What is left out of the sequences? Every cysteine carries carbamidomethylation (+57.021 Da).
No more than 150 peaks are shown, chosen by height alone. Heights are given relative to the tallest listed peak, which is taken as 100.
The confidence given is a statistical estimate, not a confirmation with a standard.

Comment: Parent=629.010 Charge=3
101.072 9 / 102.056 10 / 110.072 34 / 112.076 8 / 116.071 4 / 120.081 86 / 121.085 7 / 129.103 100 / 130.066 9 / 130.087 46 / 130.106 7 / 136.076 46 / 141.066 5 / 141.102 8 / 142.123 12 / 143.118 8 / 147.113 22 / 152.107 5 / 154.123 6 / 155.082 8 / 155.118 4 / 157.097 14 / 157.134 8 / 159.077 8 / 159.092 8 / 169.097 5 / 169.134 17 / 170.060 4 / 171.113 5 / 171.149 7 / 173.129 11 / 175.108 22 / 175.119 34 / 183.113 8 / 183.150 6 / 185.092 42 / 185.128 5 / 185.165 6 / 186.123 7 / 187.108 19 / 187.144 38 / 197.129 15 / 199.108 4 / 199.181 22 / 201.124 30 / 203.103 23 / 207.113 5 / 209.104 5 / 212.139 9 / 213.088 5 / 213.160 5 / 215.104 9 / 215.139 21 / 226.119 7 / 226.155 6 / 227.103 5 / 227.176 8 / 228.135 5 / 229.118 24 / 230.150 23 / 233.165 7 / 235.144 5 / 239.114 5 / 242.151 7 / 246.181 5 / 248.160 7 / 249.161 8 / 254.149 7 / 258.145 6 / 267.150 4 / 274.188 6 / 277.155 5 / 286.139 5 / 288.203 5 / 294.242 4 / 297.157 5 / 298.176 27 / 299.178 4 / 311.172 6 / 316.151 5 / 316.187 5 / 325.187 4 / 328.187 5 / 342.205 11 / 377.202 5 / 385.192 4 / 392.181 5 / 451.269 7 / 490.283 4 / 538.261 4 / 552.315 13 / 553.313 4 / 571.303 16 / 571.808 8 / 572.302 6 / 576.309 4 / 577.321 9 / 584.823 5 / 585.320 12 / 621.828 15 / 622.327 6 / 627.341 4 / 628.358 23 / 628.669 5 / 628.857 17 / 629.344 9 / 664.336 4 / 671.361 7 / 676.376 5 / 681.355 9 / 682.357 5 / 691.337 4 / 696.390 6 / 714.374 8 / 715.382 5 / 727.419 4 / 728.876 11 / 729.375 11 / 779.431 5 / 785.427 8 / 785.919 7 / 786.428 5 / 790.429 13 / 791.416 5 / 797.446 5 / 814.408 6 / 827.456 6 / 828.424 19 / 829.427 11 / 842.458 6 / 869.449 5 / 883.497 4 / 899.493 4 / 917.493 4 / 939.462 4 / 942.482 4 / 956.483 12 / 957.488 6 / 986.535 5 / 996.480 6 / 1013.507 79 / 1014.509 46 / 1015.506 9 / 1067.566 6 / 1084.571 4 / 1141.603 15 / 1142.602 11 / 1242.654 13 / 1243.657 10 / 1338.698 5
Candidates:
1. TTLIDVTKGQFETYLR (99%)
Modified residues: none | Molecular formula: C85H137N21O27 | Theoretical neutral mass: 1883.9993 Da | Source protein: Acid ceramidase (ASAH1, Q13510) | Location: 371-386 | Protein's organism: Homo sapiens | Order taken from the database: none
Explained peaks:
  175.12 y_1
  288.20 y_2
  451.27 y_3
  552.32 y_4
  681.36 y_5
  828.42 y_6
  956.48 y_7
  1013.51 y_8
  1141.60 y_9
  571.30 y_9^2+
  1242.65 y_10
  621.83 y_10^2+
  671.36 y_11^2+
  728.88 y_12^2+
  785.43 y_13^2+
  203.10 b_2
  316.19 b_3
  664.34 y_5-NH3
  939.46 y_7-NH3
  996.48 y_8-NH3
  185.09 b_2-H2O
  298.18 b_3-H2O
  175.11 a_2
  316.15 int DVT
  328.19 int IDV
  342.21 int LID
  101.07 imm Q
  102.06 imm E
  120.08 imm F
  136.08 imm Y
  121.09 imm F iso1
  299.18 b_3-H2O iso1
  553.31 y_4 iso1
  571.81 y_9^2+ iso1
  622.33 y_10^2+ iso1
  682.36 y_5 iso1
  729.38 y_12^2+ iso1
  829.43 y_6 iso1
  957.49 y_7 iso1
  1014.51 y_8 iso1
  1015.51 y_8 iso2
  1142.60 y_9 iso1
  1243.66 y_10 iso1

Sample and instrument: The sample was taken from Homo sapiens. Fragmentation method: HCD.